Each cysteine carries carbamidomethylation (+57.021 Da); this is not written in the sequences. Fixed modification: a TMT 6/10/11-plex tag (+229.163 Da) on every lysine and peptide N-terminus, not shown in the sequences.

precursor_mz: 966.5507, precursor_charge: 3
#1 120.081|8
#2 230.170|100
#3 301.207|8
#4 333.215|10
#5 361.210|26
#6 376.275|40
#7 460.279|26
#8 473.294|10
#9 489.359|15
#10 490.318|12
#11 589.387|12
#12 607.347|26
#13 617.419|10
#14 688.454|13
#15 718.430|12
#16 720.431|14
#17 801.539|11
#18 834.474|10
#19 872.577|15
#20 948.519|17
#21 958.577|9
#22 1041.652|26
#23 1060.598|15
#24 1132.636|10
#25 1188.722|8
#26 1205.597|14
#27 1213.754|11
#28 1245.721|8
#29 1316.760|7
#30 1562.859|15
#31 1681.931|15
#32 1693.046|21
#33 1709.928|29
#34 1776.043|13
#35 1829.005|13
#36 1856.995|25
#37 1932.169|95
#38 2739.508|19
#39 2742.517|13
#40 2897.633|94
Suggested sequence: ATAFNEQVDKFFPLIEVNK
Conf.: 0.99
Competing matches: none found
Chemical formula: C127[13C]12H216N27[15N]3O36
Error: -0.2 ppm
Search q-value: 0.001
Source protein: Replication protein A 70 kDa DNA-binding subunit (RPA1, P27694)
Species: Homo sapiens
Observed mass: 2896.630 Da
Assignments: 120.08 immonium F, 230.17 tag ion, 301.21 b1, 376.28 y1, 473.29 b3, 490.32 y2, 589.39 y3, 718.43 y4, 1041.65 y7, 1188.72 y8, 1205.60 b9, 1562.86 b10, 1681.93 a11, 1693.05 y10, 1709.93 b11, 1829.01 a12, 1857.00 b12, 2897.63 precursor

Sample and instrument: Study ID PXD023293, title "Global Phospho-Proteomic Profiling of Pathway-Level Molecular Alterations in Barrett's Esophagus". The sample analysed here came from Homo sapiens. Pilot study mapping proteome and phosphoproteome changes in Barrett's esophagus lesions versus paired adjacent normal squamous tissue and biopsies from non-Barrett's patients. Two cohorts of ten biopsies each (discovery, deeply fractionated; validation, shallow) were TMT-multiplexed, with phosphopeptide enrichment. The sample: material: esophageal biopsy; multiplexed: Barrett's esophagus, paired adjacent normal and non-Barrett's control biopsies. The digest was prepared with trypsin. Recorded on Q Exactive HF-X. Fragments with a clear isotope pattern were recalculated as singly charged ions.